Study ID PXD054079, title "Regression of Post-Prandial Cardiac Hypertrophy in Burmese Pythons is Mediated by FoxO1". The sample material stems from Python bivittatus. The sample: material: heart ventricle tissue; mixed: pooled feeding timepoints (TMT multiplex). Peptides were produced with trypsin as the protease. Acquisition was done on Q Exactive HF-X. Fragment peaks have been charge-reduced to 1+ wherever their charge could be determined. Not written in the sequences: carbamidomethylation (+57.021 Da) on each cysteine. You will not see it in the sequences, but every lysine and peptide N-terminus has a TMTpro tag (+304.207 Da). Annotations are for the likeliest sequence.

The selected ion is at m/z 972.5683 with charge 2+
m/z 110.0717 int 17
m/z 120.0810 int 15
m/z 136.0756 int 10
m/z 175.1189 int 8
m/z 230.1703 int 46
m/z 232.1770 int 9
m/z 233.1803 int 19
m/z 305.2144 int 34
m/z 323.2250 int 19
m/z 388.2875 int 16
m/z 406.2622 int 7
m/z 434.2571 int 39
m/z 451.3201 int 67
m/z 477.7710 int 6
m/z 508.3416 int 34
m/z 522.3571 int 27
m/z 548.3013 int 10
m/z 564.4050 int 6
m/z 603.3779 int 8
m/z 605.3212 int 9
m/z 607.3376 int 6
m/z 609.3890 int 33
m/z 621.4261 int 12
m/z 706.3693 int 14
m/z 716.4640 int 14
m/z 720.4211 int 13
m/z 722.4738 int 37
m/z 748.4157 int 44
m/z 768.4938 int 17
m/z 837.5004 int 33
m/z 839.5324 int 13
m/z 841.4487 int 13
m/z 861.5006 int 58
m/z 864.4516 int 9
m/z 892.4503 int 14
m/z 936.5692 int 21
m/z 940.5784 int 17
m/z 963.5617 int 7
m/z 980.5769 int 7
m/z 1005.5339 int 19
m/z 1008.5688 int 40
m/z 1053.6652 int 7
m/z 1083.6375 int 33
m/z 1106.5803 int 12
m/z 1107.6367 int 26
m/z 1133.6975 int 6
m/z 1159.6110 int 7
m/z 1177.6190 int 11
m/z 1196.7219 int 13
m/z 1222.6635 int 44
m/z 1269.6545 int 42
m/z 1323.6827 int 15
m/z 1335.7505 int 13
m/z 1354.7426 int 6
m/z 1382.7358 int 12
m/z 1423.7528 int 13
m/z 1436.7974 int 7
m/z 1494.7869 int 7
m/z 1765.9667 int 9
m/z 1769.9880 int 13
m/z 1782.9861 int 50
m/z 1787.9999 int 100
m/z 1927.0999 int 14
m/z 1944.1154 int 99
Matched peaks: [(451.3201, "y1"), (508.3416, "y2"), (609.3890, "y3"), (722.4738, "y4"), (837.5004, "y5"), (936.5692, "y6"), (1083.6375, "y7"), (1196.7219, "y8"), (434.2571, "b1"), (548.3013, "b2"), (748.4157, "b4"), (861.5006, "b5"), (1008.5688, "b6"), (1107.6367, "b7"), (1222.6635, "b8"), (1335.7505, "b9"), (1436.7974, "b10"), (406.2622, "a1"), (607.3376, "a3"), (720.4211, "a4"), (980.5769, "a6"), (963.5617, "parent-H2O++"), (120.0810, "imm. F"), (305.2144, "intact tag")]
Ranking:
1) ENSLLFVDITGK 99%
Modifications: only the fixed ones; Monoisotopic mass: 1943.1225 Da; Precursor mass error: -0.2 ppm; Backbone bonds with an ion: 10 of 11; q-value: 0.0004; Protein: Regucalcin (RGN, A0A9F5MWN4); Species: Python bivittatus; Observed mass: 1943.122 Da; Order not shown by the fragments: S3-L4